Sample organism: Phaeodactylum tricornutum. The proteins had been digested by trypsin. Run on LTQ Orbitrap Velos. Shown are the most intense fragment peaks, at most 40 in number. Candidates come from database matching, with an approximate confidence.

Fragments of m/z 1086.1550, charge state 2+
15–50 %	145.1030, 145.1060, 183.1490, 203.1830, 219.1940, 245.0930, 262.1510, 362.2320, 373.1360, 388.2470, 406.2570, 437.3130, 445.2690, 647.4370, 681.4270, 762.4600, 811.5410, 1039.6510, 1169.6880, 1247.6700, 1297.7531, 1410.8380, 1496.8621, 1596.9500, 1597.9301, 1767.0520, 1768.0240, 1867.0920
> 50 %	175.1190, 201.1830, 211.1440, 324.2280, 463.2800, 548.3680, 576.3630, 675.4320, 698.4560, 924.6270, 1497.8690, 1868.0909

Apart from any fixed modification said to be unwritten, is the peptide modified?
Yes, the peptide has an iTRAQ 8-plex tag on the N-terminus.

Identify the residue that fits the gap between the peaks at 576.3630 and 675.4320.
Observed difference: 99.0690. Matching residue: valine (V). Residue mass: 99.0684.

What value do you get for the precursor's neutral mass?
First m/z − 1.00728, then × 2: 2170.295 Da.

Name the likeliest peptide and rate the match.
(+304.21)-TGLVSLQEDLLPLLISR (confidence 99%)

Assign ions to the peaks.
463.28 b2
924.63 y8
576.36 b3
698.46 y6
324.23 internal LLP
175.12 y1
1497.87 y13 iso1
548.37 a3
211.14 internal LP
675.43 b4
1496.86 y13
406.26 b1
762.46 b5
1247.67 b9
1039.65 y9
437.31 internal LLPL
262.15 y2
183.15 internal LP-CO
373.14 internal QED
445.27 b2-H2O
811.54 y7
681.43 y6-NH3
647.44 a4